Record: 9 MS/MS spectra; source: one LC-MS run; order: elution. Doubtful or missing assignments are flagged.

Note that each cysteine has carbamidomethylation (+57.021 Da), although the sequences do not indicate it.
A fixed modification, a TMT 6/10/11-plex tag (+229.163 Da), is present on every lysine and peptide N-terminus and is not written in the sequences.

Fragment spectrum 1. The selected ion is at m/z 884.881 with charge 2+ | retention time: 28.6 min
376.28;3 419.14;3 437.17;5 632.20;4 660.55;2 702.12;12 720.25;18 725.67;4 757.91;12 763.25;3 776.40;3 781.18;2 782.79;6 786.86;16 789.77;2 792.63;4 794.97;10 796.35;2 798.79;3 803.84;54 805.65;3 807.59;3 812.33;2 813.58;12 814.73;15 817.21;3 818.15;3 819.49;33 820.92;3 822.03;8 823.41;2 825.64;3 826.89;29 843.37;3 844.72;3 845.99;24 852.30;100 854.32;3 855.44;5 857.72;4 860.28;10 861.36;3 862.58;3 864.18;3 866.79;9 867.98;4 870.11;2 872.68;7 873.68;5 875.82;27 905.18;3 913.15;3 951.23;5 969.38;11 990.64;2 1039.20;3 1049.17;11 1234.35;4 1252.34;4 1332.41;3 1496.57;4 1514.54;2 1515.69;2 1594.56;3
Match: RYT[Phospho]M[Oxidation]GDAPDFDR - 0.80; or RY[Phospho]TM[Oxidation]GDAPDFDR - 0.10
Assignments under the best match: 419.14 [y3-H2O]; 437.17 [y3]; 702.12 [a3 or y6-H2O]; 720.25 [y6]; 817.21 [y7-H2O]; 860.28 [b4-NH3]; 861.36 [b4-NH3 M+1]; 875.82 [prec-H2O++]; 951.23 [b6-H3PO4]; 1049.17 [b6]; 1234.35 [b9-H3PO4]; 1332.41 [b9]; 1496.57 [b11-H3PO4]; 1594.56 [b11]

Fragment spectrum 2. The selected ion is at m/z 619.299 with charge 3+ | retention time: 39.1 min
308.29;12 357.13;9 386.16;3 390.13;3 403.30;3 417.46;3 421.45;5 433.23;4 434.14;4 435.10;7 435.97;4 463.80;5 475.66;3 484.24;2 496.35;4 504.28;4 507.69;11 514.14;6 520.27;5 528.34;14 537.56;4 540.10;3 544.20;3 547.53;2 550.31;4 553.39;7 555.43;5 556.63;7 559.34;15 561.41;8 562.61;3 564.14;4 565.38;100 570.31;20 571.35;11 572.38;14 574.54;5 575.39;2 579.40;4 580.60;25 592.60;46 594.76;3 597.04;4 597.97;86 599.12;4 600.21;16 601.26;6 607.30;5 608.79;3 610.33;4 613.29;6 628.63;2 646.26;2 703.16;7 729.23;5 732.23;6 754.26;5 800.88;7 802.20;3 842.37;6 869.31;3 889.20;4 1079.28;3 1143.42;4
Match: CRS[Phospho]PGM[Oxidation]LEPLGSAR - 0.99
Modifications: phosphorylation on S3 and oxidation on M6 | Taxon: Mus musculus
Assignments: 308.29 [b3-H3PO4++]; 357.13 [b3++ or b4-H3PO4++]; 507.69 [b6++]; 528.34 [b2-H2O]; 572.38 [y11++]; 600.21 [y6]; 601.26 [y6 M+1]; 842.37 [y8]

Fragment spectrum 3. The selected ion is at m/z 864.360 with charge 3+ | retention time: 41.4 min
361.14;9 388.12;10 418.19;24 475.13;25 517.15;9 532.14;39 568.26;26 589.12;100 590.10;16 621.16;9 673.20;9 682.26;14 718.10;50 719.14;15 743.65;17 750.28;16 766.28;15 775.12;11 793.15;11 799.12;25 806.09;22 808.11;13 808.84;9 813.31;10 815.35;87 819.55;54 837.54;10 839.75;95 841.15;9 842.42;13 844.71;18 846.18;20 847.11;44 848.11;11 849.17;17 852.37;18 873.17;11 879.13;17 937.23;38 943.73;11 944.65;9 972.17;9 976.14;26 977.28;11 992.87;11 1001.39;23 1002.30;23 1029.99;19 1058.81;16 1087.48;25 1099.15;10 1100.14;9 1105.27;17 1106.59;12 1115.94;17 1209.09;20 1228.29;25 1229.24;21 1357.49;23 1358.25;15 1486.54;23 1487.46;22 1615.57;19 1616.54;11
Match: AGPLGGSSY[Phospho]EEEEEEEGGGGGER - 0.50; or AGPLGGS[Phospho]SYEEEEEEEGGGGGER - 0.30; or AGPLGGSS[Phospho]YEEEEEEEGGGGGER - 0.20
Taxon: Mus musculus
Assignments under the best match: 361.14 [y3]; 418.19 [y4]; 475.13 [y5]; 532.14 [y6]; 568.26 [b4]; 589.12 [y7]; 590.10 [y7 M+1]; 673.20 [y13-H2O++]; 682.26 [b6 or y13++]; 718.10 [y8]; 719.14 [y8 M+1]; 743.65 [b12++]; 808.11 [b13++]; 847.11 [y9]; 848.11 [y9 M+1]; 937.23 [b15++]; 992.87 [b16-H2O++]; 1058.81 [b18++]; 1087.48 [b19++]; 1105.27 [y11]; 1115.94 [b20++]; 1209.09 [b22++]; 1357.49 [b11]; 1486.54 [b12]; 1487.46 [b12 M+1]; 1615.57 [b13]; 1616.54 [b13 M+1]

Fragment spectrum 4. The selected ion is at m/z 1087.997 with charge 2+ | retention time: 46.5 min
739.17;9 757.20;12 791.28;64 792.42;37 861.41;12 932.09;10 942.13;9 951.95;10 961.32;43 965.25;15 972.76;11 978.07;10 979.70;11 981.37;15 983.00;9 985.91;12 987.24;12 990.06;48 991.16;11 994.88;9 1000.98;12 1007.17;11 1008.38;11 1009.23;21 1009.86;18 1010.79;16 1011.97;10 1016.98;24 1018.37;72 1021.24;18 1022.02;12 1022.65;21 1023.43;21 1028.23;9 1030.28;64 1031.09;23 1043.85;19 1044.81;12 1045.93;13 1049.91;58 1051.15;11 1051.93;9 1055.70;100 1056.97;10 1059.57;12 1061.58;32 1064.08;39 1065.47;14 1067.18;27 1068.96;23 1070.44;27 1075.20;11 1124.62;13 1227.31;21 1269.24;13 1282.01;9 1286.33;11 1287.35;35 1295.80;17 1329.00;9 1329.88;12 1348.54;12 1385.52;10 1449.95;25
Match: GLLYDSS[Phospho]EEDEERPAR - 0.55; or GLLYDS[Phospho]SEEDEERPAR - 0.30
Taxon: Mus musculus
Assignments under the best match: 757.20 [y6]; 791.28 [b5]; 792.42 [b5 M+1]

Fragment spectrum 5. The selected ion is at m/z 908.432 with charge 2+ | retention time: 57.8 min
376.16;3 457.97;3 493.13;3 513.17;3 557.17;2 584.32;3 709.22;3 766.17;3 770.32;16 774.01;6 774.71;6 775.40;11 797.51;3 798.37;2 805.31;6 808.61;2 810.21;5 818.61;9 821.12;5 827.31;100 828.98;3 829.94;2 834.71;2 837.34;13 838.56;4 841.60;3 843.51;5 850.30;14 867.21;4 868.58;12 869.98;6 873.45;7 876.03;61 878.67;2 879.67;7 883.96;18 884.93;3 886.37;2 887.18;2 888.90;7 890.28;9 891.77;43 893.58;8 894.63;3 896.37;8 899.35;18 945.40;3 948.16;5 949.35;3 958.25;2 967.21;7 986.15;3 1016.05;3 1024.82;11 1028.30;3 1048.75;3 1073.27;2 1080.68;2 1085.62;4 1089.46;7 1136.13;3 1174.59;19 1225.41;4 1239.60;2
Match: GILAADESVGT[Phospho]M[Oxidation]GNR - 0.85
Modifications: phosphorylation on T11 and oxidation on M12 | Taxon: Mus musculus
Assignments: 493.13 [y4]; 584.32 [b4]; 770.32 [b6]; 1028.30 [y9-H2O]; 1085.62 [b9]

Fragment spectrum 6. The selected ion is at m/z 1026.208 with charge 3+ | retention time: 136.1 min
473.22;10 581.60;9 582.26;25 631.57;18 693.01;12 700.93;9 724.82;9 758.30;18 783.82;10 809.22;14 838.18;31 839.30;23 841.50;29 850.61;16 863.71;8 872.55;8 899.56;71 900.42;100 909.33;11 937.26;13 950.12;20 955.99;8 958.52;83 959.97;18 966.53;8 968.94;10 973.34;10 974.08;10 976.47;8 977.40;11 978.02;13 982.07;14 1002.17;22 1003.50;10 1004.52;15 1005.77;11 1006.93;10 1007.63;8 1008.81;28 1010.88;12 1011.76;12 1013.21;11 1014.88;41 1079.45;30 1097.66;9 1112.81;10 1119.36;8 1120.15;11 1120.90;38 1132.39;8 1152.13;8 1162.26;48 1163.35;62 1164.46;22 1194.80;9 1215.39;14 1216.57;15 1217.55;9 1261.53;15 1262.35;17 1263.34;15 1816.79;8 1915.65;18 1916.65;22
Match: LTQADISEQPAMTTVVPQVPTS[Phospho]PK - 0.80; or LTQADISEQPAMTTVVPQVPT[Phospho]SPK - 0.10
Taxon: Mus musculus
Assignments under the best match: 473.22 [y2]; 582.26 [y9-H3PO4++ or y8++]; 758.30 [b5]; 838.18 [y5]; 899.56 [b15-H2O++]; 937.26 [y6]; 1010.88 [y17-H3PO4++]; 1120.15 [b19++]; 1162.26 [y8]; 1215.39 [b9]; 1261.53 [y9]

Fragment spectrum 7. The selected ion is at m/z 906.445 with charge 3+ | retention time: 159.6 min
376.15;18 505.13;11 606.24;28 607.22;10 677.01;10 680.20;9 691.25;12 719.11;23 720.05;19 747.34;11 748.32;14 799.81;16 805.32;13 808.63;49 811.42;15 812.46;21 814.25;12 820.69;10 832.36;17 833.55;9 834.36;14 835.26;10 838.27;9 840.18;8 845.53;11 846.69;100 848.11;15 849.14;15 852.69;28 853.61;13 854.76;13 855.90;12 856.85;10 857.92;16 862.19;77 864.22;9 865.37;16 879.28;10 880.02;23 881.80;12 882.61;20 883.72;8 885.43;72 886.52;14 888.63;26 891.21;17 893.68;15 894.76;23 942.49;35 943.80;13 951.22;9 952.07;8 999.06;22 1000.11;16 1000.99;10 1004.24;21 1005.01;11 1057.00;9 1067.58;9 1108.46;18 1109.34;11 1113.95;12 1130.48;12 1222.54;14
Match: INPYMSS[Phospho]PCHIEM[Oxidation]ILTEK - 0.90; or INPYMS[Phospho]SPCHIEM[Oxidation]ILTEK - 0.10
Modifications: phosphorylation on S7 and oxidation on M13
Assignments under the best match: 376.15 [y1]; 505.13 [y2]; 606.24 [y3]; 607.22 [y3 M+1]; 680.20 [b9++ or y9++]; 805.32 [b11++]; 808.63 [y11++]; 832.36 [y5]; 833.55 [y5 M+1]; 943.80 [b13++]; 1108.46 [y7]; 1109.34 [y7 M+1]

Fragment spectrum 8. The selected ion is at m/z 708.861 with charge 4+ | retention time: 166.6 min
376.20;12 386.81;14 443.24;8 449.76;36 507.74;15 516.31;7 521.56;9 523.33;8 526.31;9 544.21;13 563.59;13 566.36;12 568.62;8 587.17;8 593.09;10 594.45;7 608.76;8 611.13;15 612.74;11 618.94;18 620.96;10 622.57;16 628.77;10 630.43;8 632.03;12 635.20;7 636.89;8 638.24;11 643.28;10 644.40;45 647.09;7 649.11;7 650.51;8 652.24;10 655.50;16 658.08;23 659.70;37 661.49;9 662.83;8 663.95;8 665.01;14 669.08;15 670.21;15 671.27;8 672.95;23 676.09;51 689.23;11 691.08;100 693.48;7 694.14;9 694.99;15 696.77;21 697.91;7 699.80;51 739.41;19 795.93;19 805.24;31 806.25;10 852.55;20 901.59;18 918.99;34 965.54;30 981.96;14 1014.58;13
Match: AAATFNPELITHILDGS[Phospho]PENTRR - 0.98
Modifications: phosphorylation on S17
Assignments: 443.24 [b3]; 449.76 [y8-H3PO4++]; 526.31 [b4-H2O or y13+++]; 544.21 [b4]; 644.40 [y16+++ or y17-H3PO4+++]; 739.41 [y13-H3PO4++ or b12-H2O++]; 795.93 [y14-H3PO4++ or b13-H2O++]; 805.24 [b13++]; 852.55 [y15-H3PO4++ or b14-H2O++]; 901.59 [y15++]; 918.99 [b15++]; 1014.58 [y17++ or b8-NH3]

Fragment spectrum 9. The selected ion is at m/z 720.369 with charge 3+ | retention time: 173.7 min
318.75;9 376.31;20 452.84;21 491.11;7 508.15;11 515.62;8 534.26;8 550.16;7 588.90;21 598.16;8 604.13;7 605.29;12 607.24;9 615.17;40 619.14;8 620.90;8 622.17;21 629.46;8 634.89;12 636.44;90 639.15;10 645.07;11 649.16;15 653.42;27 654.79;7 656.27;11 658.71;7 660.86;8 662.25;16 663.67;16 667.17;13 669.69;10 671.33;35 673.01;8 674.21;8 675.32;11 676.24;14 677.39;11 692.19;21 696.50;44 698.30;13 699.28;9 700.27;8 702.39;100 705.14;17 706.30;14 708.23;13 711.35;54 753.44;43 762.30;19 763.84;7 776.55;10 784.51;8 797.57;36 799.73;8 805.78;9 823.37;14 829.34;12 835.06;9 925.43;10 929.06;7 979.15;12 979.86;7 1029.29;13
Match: ISATS[Phospho]IFFESMPYK - 0.25; or IS[Phospho]ATSIFFESMPYK - 0.15; or ISAT[Phospho]SIFFESMPYK - 0.15
Assignments under the best match: 318.75 [y3++]; 376.31 [y1]; 515.62 [b7++]; 588.90 [b8++]; 636.44 [y3]; 653.42 [b9++]; 671.33 [b5-H3PO4]; 753.44 [b11-H2O++]; 762.30 [b11++ or b12-H3PO4++]; 784.51 [b6-H3PO4]

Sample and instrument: The specimen is from Mus musculus. The digesting enzyme was trypsin. Ions fragmented via CID. Expect fragment mass errors of up to 0.5 m/z.